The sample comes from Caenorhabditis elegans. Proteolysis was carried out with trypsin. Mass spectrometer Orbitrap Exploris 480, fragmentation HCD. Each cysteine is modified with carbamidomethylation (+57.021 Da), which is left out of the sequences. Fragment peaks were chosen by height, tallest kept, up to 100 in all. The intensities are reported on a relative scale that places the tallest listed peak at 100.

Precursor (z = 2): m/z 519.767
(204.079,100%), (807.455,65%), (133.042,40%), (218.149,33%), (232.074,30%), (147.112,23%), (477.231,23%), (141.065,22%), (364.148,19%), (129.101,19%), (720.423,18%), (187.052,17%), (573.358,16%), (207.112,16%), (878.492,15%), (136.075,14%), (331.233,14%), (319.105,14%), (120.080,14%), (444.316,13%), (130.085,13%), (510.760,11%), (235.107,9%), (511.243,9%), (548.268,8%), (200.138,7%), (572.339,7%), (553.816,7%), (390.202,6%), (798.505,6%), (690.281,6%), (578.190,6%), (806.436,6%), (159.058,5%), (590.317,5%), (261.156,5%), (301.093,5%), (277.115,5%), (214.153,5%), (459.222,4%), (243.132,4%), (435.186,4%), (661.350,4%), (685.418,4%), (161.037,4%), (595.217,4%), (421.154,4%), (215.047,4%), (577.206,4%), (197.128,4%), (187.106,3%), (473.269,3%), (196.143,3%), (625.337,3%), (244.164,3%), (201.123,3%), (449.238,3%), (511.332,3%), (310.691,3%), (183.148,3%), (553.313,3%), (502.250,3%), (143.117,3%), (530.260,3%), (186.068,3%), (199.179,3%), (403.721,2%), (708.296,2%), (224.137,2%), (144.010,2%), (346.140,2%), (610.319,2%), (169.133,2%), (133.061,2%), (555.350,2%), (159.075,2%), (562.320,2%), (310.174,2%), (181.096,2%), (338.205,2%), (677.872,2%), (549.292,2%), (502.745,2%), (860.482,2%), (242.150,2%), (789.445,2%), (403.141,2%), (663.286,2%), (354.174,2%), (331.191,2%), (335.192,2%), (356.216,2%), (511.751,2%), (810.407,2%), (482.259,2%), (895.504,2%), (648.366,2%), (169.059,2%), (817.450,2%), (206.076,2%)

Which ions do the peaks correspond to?
y1 147.112, y2 218.149, y3 331.233, y4 444.316, y5 573.358, y6 720.423, y7 807.455, y8 878.492, b2 232.074, b3 319.105, b5 595.217, b6 708.296, y1-H2O 129.101, y1-NH3 130.085, y2-H2O 200.138, y2-NH3 201.123, y5-H2O 555.350, y7-H2O 789.445, y8-H2O 860.482, b3-H2O 301.093, b5-H2O 577.206, b6-H2O 690.281, a1 133.042, a2 204.079, precursor-H2O^2 510.760, int. AS-H2O 141.065, int. AS 159.075, int. SF-CO 207.112, int. SF 235.107, int. EL 243.132, int. FE 277.115, int. ELI-H2O 338.205, int. SFE-H2O 346.140, int. ELI 356.216, int. SFE 364.148, int. FEL 390.202, int. ASFE 435.186, int. SFEL 477.231, F immonium 120.080

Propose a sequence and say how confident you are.
CASFELIAK (firm)